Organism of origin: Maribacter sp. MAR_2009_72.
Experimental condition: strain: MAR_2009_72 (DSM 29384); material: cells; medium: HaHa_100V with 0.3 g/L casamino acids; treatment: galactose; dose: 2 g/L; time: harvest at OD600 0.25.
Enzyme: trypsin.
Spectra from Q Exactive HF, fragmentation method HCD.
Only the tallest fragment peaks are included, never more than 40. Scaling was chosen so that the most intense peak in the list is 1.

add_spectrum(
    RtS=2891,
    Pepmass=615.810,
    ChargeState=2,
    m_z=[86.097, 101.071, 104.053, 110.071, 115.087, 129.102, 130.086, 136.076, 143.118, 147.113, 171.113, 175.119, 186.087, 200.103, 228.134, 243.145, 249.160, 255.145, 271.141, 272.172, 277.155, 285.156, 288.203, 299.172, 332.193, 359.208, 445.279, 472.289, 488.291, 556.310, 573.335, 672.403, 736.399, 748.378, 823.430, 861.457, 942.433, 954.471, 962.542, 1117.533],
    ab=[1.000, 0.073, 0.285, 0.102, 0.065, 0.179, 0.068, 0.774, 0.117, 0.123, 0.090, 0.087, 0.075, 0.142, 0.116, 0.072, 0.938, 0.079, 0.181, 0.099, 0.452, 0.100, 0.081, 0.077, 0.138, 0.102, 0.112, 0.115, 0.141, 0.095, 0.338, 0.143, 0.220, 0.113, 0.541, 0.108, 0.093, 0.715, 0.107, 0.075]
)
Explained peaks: 175.119 y_1 +R | 272.172 y_2 +P | 359.208 y_3 +S | 472.289 y_4 +L | 573.335 y_5 +T | 736.399 y_6 +Y | 823.430 y_7 +S | 954.471 y_8 +M | 1117.533 y_9 +Y | 277.155 b_2 +LY | 255.145 y_2-NH3 | 556.310 y_5-NH3 | 249.160 a_2 | 86.097 imm(L/I) | 104.053 imm(M) | 136.076 imm(Y)
Plausible peptides:
- LYMSYTLSPR (0.99)
Modifications: none | Molecular formula: C56H87N13O16S | Intensity explained: 69% | Bond coverage: 9 of 9 | Observed mass: 1229.605 Da | Residues the ladder does not order: none
Likely also present: AAGAVIMEPIMK (2+), giving 147.113 y_1 | 200.103 b_3 | 271.141 b_4 | 488.291 y_4 | 748.378 y_6 | 861.457 y_7